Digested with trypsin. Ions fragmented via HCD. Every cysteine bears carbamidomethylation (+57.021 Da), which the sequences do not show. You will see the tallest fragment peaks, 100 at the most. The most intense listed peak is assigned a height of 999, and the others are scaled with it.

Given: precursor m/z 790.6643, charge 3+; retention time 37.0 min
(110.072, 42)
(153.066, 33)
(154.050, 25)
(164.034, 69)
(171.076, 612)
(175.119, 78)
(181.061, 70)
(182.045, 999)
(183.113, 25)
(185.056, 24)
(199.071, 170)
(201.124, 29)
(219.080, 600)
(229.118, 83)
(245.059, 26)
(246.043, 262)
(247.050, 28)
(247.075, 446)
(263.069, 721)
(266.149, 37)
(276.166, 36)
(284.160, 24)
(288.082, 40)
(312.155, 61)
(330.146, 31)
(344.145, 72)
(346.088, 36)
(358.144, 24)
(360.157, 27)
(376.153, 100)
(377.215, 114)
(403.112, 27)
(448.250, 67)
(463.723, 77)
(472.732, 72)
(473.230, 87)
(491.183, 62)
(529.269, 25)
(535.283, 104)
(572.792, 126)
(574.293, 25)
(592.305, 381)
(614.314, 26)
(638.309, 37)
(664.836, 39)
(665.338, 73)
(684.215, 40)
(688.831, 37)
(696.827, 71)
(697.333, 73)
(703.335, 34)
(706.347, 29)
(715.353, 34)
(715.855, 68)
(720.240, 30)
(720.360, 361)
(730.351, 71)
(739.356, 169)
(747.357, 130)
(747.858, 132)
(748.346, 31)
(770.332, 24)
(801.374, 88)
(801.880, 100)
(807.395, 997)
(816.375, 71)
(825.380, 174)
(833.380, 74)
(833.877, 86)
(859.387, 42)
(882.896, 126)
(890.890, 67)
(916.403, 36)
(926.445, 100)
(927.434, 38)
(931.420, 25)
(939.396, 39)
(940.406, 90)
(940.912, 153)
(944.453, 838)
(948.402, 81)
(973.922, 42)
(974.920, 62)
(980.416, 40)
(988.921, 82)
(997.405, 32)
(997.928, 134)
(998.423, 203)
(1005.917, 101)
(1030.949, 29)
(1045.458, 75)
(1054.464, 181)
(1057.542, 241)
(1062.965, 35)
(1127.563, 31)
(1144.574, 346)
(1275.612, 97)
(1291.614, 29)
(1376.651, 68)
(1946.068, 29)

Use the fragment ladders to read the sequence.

For precursor m/z 790.6643 and charge 3+: neutral mass 2368.971 Da.

y ladder as read from the C-terminus, with water plus a proton (19.018) as the base:
y1 175.119: +156.101 = R
y2 276.166: +101.047 = T
y3 377.215: +101.049 = T
y4 448.250: +71.035 = A
y5 535.283: +87.033 = S
y6 592.305: +57.022 = G
y7 720.360: +128.055 = Q
y8 807.395: +87.035 = S
y9 944.453: +137.058 = H
y10 1057.542: +113.089 = L/I
y11 1144.574: +87.032 = S
y12 1275.612: +131.038 = M
y13 1376.651: +101.039 = T
What is left from the last y ion to MH+: 993.33 = a stretch of undetermined residues

b-ion ladder, read starting at the N-terminus, from a single proton (1.007):
b2 263.069: +262.062 = a mass that would fit D + M(+15.99), or M + M
b3 376.153: +113.084 = L/I
b4 491.183: +115.030 = D

Joining the ladders at b 491.183 and y 1376.651: 503.15 = a stretch of undetermined residues

What the steps support is [262.062]LD[503.15]TMSLHSQGSATTR; they leave the rest open. I and L are not distinguished.

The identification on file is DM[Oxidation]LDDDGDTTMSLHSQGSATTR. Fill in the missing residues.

DM[Oxidation] accounts for the 262.062 gap (calc. 262.062).
DDGDT accounts for the 503.15 gap (calc. 503.150).
Total: 2368.975 Da calculated, 2368.971 Da from the precursor.

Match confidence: confident
Peak labels: 110.072 imm. H, 175.119 y1, 183.113 internal SL-H2O, 199.071 b2-CH4SO, 201.124 internal SL, 219.080 internal MS, 229.118 internal LD, 245.059 b2-H2O, 263.069 b2, 276.166 y2, 288.082 internal DDG, 312.155 b3-CH4SO, 344.145 internal LDD, 346.088 internal DDD, 358.144 b3-H2O, 376.153 b3, 377.215 y3, 403.112 internal DDDG, 448.250 y4, 463.723 y9-H2O(2+), 472.732 y9(2+), 491.183 b4, 529.269 y10(2+), 535.283 y5, 572.792 y11(2+), 574.293 y6-H2O, 592.305 y6, 638.309 y12(2+), 688.831 y13(2+), 703.335 y7-NH3, 720.360 y7, 730.351 y14-H2O(2+), 739.356 y14(2+), 807.395 y8, 816.375 y16-H2O(2+), 825.380 y16(2+), 882.896 y17(2+), 926.445 y9-H2O, 927.434 y9-NH3, 940.406 y18(2+), 940.912 y18(2+) iso1, 944.453 y9, 988.921 y19-H2O(2+), 997.928 y19(2+), 998.423 y19(2+) iso1, 1045.458 y20-H2O(2+), 1054.464 y20(2+), 1057.542 y10, 1144.574 y11, 1275.612 y12, 1376.651 y13